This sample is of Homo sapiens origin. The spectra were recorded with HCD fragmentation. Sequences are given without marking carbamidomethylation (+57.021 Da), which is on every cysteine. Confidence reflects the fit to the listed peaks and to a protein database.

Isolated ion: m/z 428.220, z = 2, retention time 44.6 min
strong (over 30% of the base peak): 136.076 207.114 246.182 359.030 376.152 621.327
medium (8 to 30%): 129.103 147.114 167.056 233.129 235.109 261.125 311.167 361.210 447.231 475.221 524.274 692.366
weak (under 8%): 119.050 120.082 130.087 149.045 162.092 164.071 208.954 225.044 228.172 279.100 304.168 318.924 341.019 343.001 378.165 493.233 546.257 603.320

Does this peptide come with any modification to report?
No, none to report.

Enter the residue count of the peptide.
7 residues in total.

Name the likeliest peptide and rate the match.
YAPYDVK 0.99

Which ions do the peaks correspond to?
{"immonium Y": 136.076, "a2": 207.114, "PYD internal": 376.152, "y5": 621.327, "y2": 246.182, "y5++": 311.167, "b2": 235.109, "PYDV internal": 475.221, "y4": 524.274, "y1": 147.114, "y3": 361.210, "y1-H2O": 129.103, "PY-CO internal": 233.129, "y6": 692.366, "PY internal": 261.125, "y1-NH3": 130.087, "y2-H2O": 228.172, "y5-H2O": 603.320, "YD internal": 279.100, "a3": 304.168, "YDV internal": 378.165}

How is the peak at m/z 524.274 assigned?
The m/z 524.274 peak is y4, meaning the last 4 residues (YDVK), charge 1+.

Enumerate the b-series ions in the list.
b2.

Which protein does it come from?
Neural cell adhesion molecule L1-like protein (CHL1, O00533), residues 778 to 784.

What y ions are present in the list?
y1, y2, y3, y4, y5 and y6.